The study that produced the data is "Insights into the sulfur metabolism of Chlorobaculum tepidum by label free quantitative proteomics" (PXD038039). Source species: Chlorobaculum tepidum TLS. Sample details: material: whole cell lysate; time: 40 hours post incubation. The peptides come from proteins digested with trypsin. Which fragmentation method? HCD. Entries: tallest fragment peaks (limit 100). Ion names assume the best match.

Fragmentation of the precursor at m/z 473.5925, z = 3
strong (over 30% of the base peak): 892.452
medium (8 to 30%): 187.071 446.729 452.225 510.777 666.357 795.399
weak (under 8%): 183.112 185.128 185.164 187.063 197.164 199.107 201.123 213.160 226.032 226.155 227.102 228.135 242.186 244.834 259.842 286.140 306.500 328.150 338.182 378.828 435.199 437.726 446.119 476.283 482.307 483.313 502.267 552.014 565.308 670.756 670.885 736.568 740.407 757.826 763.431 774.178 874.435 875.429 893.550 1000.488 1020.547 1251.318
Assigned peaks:
185.164	internal-VL-CO
187.071	b2
199.107	internal-PE-CO
213.160	internal-VL
226.155	internal-KP
227.102	internal-PE
228.135	internal-IN
242.186	internal-LK
286.140	b3
328.150	internal-PET
338.182	y2
435.199	y3-NH3
437.726	y7-H2O++
446.729	y7++
452.225	y3
502.267	y8-NH3++
510.777	y8++
565.308	y4
666.357	y5
795.399	y6
874.435	y7-H2O
875.429	y7-NH3
892.452	y7
1020.547	y8
First choice: GEVLKPETINYR
Est. probability: 0.99
Other contenders: nothing close
PTMs: none
Formula: C63H103N17O20
Precursor error: -0.6 ppm
Explained intensity: 83%
Bonds covered: 9 of 11
Protein match: DNA-directed RNA polymerase subunit beta' (rpoC, Q8KG14)
Position in protein: 33-44
Order not fixed by the main ion series: G1-E2, Y11-R12